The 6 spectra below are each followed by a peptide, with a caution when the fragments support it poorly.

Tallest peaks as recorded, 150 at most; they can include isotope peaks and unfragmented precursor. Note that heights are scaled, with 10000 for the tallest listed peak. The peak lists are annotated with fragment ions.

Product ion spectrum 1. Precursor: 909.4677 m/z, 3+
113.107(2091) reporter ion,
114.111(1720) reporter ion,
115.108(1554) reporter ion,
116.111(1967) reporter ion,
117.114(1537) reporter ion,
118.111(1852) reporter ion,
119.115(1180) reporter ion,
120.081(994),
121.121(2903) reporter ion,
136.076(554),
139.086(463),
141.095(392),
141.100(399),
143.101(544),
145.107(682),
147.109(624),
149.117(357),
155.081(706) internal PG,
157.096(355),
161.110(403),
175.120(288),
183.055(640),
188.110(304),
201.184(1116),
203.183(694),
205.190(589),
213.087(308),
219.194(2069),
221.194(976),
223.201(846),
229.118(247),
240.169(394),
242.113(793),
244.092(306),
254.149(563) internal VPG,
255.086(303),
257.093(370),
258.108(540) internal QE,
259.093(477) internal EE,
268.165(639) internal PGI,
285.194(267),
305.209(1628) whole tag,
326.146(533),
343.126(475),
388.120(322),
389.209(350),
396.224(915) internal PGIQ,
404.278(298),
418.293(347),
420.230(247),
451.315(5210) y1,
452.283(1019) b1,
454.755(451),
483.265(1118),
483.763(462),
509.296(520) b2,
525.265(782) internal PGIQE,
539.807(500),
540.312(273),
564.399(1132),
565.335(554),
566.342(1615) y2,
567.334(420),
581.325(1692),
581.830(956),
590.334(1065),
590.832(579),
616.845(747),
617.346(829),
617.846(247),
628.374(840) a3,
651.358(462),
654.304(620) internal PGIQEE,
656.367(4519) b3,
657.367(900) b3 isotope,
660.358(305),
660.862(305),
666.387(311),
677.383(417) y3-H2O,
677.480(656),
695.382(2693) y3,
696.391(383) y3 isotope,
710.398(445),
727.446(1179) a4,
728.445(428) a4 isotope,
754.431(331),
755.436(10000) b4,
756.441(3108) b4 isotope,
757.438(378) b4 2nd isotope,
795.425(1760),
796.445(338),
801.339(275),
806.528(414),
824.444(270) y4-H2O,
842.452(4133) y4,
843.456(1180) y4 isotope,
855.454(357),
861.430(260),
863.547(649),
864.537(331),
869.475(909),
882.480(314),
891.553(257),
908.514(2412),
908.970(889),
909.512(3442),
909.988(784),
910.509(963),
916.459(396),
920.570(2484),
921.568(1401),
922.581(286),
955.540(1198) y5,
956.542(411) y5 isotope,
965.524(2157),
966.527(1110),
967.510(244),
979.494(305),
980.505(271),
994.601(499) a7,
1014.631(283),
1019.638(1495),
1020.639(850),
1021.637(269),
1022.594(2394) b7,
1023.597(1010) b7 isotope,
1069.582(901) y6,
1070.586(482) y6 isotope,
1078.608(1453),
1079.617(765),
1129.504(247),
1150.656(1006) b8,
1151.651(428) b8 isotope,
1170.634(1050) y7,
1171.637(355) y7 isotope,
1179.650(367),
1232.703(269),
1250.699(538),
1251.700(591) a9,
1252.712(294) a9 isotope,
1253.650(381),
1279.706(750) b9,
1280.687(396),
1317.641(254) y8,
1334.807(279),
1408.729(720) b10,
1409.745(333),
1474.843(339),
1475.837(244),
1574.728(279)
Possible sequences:
- (itraq8)-FGFVPGIQEEM(ox)TNLFEDK(itraq8) with an M+1 precursor (0.99)
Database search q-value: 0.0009
Precursor neutral mass: 2725.381 Da (M+1 peak)
Order not fixed by the main ion series: P5-I7

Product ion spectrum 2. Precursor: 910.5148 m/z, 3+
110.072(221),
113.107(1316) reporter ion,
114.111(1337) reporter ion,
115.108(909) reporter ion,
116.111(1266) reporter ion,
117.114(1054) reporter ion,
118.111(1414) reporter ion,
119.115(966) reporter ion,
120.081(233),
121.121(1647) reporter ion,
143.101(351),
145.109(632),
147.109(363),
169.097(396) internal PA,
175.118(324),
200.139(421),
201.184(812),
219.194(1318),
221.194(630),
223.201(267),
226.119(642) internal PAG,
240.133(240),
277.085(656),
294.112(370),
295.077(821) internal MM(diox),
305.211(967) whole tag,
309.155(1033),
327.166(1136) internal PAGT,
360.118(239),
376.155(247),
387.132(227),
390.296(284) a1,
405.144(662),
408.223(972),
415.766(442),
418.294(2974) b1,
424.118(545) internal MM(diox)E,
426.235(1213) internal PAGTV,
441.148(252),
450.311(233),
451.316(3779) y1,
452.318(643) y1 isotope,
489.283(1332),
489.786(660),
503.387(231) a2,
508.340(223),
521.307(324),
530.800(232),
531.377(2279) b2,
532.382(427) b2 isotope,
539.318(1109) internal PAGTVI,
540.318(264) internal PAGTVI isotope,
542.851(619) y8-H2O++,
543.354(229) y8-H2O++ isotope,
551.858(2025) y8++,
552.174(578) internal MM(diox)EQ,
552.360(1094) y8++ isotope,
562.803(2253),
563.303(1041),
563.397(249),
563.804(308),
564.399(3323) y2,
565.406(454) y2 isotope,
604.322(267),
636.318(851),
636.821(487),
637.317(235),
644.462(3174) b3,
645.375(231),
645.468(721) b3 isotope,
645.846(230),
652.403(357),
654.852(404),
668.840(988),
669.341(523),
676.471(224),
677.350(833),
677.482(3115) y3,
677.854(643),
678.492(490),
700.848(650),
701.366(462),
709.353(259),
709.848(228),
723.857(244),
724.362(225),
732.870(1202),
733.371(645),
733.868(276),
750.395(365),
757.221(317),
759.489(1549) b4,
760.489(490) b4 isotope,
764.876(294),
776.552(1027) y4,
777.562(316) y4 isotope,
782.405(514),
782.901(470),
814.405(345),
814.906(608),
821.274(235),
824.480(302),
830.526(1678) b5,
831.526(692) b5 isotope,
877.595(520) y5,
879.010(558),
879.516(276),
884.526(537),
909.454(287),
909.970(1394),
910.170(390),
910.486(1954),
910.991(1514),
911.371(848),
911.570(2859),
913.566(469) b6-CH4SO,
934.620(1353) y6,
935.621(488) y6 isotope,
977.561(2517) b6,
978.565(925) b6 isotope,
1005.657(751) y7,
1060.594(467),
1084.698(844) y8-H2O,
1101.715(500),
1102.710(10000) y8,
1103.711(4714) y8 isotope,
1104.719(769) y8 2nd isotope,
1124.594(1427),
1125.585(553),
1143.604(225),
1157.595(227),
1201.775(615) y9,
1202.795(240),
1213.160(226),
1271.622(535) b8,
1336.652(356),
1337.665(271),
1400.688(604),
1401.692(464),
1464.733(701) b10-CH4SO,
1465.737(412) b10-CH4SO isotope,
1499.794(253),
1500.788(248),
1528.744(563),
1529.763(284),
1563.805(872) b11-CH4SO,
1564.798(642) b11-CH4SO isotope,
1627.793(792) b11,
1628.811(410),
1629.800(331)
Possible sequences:
- (itraq8)-LLIDAM(ox)MM(diox)EQVPAGTVIIK(itraq8) (0.50)
- (itraq8)-LLIDAM(ox)M(diox)MEQVPAGTVIIK(itraq8) (0.30)
- (itraq8)-LLIDAMM(diox)M(ox)EQVPAGTVIIK(itraq8) (0.10)
Precursor neutral mass: 2728.523 Da

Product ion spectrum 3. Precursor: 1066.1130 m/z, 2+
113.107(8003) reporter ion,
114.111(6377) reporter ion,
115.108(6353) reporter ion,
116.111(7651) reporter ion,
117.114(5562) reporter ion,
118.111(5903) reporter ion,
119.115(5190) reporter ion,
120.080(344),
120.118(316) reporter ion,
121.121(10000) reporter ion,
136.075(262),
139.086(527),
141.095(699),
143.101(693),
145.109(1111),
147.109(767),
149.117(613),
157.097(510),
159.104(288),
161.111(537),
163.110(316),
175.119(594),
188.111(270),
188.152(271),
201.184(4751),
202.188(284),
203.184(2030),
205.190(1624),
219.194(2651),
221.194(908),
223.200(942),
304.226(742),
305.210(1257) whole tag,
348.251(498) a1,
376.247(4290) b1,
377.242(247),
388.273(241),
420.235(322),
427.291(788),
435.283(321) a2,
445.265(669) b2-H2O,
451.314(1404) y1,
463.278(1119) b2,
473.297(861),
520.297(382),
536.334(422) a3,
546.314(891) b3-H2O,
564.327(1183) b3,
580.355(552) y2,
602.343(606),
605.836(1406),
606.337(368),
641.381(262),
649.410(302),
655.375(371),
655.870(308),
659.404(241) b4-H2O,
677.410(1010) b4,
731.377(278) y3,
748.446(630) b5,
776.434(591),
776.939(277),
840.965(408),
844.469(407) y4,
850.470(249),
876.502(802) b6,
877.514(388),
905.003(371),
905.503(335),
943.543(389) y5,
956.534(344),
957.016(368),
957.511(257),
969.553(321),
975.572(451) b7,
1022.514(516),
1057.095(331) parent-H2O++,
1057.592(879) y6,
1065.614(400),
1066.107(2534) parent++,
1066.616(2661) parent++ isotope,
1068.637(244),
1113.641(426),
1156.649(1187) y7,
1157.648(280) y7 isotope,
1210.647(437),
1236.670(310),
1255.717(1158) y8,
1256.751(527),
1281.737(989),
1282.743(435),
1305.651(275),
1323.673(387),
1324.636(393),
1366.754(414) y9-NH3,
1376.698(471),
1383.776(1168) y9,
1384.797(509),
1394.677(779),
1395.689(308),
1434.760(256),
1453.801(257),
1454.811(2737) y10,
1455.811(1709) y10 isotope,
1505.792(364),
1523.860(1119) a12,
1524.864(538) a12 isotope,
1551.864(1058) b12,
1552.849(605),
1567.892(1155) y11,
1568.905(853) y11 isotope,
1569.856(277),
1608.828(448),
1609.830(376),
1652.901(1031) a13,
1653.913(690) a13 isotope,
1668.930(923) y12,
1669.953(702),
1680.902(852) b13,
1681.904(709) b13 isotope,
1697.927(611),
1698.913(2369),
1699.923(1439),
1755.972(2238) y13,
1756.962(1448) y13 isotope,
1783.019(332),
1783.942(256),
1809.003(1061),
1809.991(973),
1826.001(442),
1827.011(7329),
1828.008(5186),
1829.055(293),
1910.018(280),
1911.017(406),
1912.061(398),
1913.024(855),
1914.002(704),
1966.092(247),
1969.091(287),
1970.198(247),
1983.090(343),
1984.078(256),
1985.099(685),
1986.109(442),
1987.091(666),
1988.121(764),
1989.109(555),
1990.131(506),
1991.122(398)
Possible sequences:
- (itraq8)-ASTIAQVVNVLEEK(itraq8) and a sodium ion in place of a proton (+21.982 Da), position not fixed by the fragments (0.90)
Precursor neutral mass: 2130.211 Da

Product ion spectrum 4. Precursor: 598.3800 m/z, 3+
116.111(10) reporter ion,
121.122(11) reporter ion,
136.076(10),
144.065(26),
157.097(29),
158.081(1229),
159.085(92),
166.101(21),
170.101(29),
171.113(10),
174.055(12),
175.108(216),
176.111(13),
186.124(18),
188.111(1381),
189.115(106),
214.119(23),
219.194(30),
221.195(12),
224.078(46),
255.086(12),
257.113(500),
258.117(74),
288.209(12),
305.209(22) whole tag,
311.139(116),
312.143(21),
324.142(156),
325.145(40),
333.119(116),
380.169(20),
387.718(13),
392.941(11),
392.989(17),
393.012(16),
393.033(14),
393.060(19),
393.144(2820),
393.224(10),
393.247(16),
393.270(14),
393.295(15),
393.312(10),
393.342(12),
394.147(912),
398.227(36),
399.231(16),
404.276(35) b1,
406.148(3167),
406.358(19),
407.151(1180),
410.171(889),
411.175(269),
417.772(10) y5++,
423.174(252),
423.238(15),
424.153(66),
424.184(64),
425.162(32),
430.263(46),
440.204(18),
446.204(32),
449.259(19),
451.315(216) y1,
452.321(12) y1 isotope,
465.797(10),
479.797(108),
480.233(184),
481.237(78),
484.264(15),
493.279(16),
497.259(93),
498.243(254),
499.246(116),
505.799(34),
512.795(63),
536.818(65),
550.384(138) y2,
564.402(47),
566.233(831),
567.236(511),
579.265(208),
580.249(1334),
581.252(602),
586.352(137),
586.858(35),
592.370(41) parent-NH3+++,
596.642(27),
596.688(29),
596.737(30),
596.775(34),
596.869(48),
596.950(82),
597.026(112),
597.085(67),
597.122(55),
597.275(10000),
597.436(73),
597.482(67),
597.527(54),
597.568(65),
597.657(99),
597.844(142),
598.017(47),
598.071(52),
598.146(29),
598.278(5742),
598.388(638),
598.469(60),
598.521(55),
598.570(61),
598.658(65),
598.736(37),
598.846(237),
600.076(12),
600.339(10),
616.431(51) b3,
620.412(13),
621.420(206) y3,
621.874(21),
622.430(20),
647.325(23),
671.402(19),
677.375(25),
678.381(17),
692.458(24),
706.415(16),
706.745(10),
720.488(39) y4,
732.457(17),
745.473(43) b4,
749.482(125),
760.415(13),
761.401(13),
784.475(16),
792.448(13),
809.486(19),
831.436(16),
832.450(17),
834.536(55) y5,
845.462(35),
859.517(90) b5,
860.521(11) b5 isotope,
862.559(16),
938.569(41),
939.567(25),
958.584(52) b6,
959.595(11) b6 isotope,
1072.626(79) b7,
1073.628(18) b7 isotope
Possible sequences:
- (itraq8)-VLVENVNVAVK(itraq8) with an M+1 precursor (0.90)
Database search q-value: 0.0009
Precursor neutral mass: 1792.118 Da (M+1 peak)
Order not fixed by the main ion series: L2-V3

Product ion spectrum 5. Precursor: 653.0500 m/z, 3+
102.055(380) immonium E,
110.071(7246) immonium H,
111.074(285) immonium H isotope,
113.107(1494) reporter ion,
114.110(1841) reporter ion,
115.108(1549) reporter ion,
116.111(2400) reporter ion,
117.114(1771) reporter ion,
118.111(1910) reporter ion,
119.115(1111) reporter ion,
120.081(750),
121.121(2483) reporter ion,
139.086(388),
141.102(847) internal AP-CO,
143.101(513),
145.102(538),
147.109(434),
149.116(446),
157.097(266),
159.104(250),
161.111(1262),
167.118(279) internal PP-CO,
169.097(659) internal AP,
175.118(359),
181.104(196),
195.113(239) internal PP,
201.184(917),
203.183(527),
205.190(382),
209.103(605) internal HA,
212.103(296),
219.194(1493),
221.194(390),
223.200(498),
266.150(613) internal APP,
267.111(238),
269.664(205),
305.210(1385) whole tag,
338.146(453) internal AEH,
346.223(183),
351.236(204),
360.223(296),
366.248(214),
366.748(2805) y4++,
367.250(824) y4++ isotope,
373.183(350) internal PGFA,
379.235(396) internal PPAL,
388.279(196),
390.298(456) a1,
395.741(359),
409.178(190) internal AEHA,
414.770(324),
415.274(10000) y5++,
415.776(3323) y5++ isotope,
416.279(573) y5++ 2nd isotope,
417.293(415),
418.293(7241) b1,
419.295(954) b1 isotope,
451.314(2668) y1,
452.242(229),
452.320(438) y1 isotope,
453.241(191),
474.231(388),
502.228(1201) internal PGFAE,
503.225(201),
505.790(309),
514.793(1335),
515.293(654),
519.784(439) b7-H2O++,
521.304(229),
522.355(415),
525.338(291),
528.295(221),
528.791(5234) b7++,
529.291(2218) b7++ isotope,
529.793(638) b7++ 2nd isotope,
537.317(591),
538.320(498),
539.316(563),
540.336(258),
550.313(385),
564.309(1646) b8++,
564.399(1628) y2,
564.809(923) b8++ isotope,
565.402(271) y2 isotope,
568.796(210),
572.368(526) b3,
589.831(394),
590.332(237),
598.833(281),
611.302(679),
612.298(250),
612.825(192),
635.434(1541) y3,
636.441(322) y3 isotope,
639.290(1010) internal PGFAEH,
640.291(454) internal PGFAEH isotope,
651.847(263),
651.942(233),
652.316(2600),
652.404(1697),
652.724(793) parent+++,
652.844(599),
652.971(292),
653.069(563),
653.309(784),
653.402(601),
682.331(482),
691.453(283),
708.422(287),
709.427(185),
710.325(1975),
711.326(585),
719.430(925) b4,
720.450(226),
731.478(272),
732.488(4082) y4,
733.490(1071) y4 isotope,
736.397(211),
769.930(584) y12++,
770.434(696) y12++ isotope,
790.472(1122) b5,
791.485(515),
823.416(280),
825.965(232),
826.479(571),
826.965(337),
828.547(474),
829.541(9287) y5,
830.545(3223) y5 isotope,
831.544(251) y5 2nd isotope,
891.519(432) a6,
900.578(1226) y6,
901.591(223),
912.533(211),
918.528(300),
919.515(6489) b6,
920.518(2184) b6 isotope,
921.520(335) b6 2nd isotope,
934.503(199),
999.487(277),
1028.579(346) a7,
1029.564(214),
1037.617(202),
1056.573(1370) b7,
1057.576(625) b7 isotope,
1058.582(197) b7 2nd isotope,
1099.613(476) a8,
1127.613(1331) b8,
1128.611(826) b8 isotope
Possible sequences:
- (itraq8)-LPGFAEHAPPALK(itraq8) with an M+1 precursor (0.99)
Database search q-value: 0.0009
Precursor neutral mass: 1956.128 Da (M+1 peak)
Order not fixed by the main ion series: P2-G3

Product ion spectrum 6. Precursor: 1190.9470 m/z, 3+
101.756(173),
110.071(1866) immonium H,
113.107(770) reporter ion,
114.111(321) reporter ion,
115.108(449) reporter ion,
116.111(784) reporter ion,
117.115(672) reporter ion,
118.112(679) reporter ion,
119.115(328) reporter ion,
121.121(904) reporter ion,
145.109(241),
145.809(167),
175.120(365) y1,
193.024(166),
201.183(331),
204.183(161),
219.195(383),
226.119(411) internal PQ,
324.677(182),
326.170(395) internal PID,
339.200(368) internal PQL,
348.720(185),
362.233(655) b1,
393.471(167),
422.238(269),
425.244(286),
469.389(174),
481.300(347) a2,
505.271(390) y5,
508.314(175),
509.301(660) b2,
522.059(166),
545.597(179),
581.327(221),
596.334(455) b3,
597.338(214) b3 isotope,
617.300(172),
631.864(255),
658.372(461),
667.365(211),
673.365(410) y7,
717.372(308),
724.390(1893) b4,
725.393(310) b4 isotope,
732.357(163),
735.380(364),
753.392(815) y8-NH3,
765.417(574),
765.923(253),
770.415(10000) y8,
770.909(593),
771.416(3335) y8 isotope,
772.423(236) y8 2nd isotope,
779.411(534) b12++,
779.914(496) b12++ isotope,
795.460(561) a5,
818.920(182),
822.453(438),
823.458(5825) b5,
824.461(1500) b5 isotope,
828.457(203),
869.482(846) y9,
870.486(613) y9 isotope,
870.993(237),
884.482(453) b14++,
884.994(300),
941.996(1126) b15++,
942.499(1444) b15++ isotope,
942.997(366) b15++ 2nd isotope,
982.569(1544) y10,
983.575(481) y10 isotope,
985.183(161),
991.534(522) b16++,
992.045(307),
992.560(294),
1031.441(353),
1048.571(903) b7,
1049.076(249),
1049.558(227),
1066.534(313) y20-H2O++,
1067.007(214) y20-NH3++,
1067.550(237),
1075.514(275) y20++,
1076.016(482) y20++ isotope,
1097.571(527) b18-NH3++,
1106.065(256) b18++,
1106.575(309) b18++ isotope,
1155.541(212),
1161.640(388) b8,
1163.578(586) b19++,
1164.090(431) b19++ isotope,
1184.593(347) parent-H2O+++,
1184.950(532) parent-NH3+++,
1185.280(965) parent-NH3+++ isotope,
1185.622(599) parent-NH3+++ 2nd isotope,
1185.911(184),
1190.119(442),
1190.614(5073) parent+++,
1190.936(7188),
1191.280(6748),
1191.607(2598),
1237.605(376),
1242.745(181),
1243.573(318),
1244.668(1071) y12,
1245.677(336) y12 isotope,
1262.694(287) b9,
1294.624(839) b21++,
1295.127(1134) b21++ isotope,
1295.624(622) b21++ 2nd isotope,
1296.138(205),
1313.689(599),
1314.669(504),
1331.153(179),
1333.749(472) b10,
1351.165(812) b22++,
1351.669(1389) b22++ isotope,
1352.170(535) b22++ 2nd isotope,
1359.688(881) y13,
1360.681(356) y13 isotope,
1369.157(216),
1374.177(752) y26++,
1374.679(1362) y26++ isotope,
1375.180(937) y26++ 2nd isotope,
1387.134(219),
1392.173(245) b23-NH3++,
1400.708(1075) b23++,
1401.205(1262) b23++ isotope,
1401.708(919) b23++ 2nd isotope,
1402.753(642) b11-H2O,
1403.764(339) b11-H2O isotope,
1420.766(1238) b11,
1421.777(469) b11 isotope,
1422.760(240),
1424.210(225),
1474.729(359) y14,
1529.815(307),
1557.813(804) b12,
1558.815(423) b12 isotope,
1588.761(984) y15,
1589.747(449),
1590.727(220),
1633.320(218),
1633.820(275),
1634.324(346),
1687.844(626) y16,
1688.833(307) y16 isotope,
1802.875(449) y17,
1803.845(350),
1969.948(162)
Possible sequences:
- (itraq8)-GFSQVPQLTASHPIDVNDDFDLVPPAATGTR with an M+1 precursor (0.99)
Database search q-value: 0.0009
Precursor neutral mass: 3569.819 Da (M+1 peak)
Order not fixed by the main ion series: P6-Q7, P13-I14, F20-D21, P25-A26, A27-T30

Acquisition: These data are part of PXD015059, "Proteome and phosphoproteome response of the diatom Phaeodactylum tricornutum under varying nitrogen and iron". The specimen is from Phaeodactylum tricornutum. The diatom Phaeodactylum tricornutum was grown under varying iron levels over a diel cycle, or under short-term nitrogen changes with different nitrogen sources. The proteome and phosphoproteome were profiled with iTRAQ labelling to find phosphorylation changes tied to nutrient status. Digestion protease: trypsin. The instrument in this experiment was LTQ Orbitrap Velos.